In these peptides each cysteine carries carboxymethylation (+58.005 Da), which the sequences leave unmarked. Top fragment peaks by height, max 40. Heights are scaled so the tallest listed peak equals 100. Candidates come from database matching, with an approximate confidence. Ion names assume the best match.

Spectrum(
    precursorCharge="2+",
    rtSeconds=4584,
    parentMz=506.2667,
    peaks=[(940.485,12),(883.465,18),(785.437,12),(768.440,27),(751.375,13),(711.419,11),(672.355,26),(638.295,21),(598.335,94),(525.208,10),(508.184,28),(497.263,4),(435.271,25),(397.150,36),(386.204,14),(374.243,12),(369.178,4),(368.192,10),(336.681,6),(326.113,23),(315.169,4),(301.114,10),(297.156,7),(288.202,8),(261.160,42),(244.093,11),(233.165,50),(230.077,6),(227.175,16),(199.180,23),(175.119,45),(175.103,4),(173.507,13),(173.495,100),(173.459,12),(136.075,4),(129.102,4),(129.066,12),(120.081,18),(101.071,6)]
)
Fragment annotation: 101.071 -> a2 | 120.081 -> imm. F | 129.066 -> b2 | 136.075 -> imm. Y | 175.119 -> y1 | 230.077 -> internal-GDG | 244.093 -> b3 | 288.202 -> y2 | 301.114 -> b4 | 435.271 -> y3 | 497.263 -> parent-H2O 2+ | 598.335 -> y4 | 711.419 -> y5 | 768.440 -> y6 | 883.465 -> y7 | 940.485 -> y8
Putative peptide: AGDGLYFLR
Conf.: confident
Precursor mass error: +0.3 ppm
Observed mass: 1010.519 Da
Order not fixed by the main ion series: none

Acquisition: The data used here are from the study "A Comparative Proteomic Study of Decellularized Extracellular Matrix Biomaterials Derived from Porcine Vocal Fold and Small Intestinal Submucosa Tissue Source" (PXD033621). The analysed material came from Sus scrofa. The sample: material: small intestinal submucosa; treatment: decellularized (commercial). The proteins were cleaved with trypsin. The instrument used was Orbitrap Fusion.